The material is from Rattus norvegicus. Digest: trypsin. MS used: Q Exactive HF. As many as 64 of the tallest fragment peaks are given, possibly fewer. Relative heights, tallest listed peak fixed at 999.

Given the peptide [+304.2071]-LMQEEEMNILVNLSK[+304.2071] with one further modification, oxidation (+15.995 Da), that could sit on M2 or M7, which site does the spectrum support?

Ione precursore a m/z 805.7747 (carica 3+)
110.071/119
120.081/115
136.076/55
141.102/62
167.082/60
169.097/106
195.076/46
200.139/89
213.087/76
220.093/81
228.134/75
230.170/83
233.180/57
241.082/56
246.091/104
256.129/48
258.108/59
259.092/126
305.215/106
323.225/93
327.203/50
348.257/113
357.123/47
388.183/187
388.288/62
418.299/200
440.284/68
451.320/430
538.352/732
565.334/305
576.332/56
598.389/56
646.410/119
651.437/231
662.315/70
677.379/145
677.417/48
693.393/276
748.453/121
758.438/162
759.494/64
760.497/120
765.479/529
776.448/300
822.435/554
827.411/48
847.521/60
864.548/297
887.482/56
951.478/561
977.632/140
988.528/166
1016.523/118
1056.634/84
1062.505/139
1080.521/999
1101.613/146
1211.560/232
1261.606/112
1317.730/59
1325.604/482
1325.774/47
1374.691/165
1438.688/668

The residue carrying it is M2: [+304.2071]-LM[+15.9949]QEEEMNILVNLSK[+304.2071]. The ion evidence from b4 at 822.435, b5 at 951.478 and b6 at 1080.521 matches a modified M2 and not a modification on M7.

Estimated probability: 99%
Annotation: {"internal-NI-CO": 200.139, "internal-NI": 228.134, "internal-EE-H2O": 241.082, "internal-MN": 246.091, "internal-QE": 258.108, "internal-EE": 259.092, "tag ion": 305.215, "internal-LVN": 327.203, "b1": 418.299, "internal-NILV": 440.284, "y1": 451.320, "y2": 538.352, "b2": 565.334, "y3": 651.437, "b3": 693.393, "y4-NH3": 748.453, "b4-CH4SO": 758.438, "y4": 765.479, "b4": 822.435, "y5-NH3": 847.521, "y5": 864.548, "b5-CH4SO": 887.482, "b5": 951.478, "y6": 977.632, "b6-CH4SO": 1016.523, "b6-H2O": 1062.505, "b6": 1080.521, "b7": 1211.560, "b8-CH4SO": 1261.606, "b8": 1325.604, "b9-CH4SO": 1374.691, "b9": 1438.688}